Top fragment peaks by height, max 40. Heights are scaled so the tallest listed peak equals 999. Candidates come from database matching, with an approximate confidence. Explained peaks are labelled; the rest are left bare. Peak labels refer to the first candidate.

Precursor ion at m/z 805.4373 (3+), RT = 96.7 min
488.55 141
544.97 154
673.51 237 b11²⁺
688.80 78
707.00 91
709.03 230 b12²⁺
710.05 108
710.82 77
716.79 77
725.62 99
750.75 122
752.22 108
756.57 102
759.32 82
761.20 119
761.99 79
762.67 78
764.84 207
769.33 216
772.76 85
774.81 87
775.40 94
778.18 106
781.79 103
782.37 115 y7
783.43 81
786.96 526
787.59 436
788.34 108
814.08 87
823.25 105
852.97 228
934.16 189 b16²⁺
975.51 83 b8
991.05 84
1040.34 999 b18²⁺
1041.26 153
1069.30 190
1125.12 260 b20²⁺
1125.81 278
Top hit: [TMT6plex]-FQSAAIGALQEASEAYLVGLF - low, 60%; alternatively none of these - low, 40%
Observed mass: 2413.290 Da

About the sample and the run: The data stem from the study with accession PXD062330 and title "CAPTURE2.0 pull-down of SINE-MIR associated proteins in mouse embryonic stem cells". The sample material stems from Mus musculus. The proteins had been digested by trypsin. MS/MS on Orbitrap Eclipse, fragmentation by CID. The fragment scans are low resolution (about ±0.5 m/z).